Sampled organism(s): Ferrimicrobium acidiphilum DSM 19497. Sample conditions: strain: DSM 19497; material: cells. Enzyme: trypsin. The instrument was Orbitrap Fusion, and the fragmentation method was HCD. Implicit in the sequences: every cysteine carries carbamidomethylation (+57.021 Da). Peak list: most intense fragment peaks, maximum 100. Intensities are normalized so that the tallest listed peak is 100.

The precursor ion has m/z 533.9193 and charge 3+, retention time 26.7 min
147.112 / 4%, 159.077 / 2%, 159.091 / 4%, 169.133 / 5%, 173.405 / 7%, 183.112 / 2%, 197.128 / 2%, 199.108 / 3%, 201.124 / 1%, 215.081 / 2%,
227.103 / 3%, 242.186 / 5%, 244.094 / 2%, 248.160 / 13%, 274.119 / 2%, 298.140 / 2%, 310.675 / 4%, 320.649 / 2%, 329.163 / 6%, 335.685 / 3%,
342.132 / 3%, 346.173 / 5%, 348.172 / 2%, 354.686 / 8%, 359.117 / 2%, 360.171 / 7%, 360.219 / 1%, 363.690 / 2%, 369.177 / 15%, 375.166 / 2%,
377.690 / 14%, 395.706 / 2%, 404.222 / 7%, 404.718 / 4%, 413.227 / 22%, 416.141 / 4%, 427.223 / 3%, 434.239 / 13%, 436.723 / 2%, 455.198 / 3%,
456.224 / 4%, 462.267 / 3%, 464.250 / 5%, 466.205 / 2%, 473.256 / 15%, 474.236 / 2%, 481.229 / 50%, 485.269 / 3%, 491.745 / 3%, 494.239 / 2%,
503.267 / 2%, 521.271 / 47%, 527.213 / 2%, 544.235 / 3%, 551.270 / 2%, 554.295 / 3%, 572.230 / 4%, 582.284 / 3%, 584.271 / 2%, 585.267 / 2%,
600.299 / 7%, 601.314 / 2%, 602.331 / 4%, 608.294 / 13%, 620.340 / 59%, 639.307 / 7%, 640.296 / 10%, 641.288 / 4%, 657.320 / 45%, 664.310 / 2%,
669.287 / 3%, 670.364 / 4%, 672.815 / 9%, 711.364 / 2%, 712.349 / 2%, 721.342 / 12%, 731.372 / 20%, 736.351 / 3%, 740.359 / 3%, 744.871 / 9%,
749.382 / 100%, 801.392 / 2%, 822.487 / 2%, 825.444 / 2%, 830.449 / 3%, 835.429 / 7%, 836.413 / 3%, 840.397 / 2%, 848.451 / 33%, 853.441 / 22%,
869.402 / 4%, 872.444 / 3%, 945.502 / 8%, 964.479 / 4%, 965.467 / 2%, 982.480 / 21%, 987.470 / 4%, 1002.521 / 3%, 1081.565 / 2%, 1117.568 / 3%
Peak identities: [(462.267, "y4+"), (670.364, "y6+"), (335.685, "y6++"), (872.444, "y8+"), (436.723, "y8++"), (987.470, "y9+"), (494.239, "y9++"), (608.294, "y11++"), (672.815, "y12++"), (721.342, "y13++"), (481.229, "y13+++"), (159.077, "b2+"), (664.310, "y12-NH3++")]
Candidate peptides:
* SAPEDIDAMHASLSR | 0.90
Modifications: none
Elemental formula: C65H106N20O25S
Monoisotopic mass: 1598.7359 Da
Precursor error: +0.1 ppm
Intensity explained: 14%
Protein: Cytochrome bc1 complex Rieske iron-sulfur subunit (aioB, A0A0D8FXA0)
Residues: 88-102
Measured neutral mass: 1598.736 Da
Probably mixed in: LKDQDGPVEVSWTK (3+), giving y1+ 147.112, b2+ 242.186, y2+ 248.160, y3+ 434.239, b4+ 485.269, y4+ 521.271, b5+ 600.299, y5+ 620.340, b6+ 657.320, y6+ 749.382, y7+ 848.451, b8+ 853.441, y8+ 945.502, b9+ 982.480, y9+ 1002.521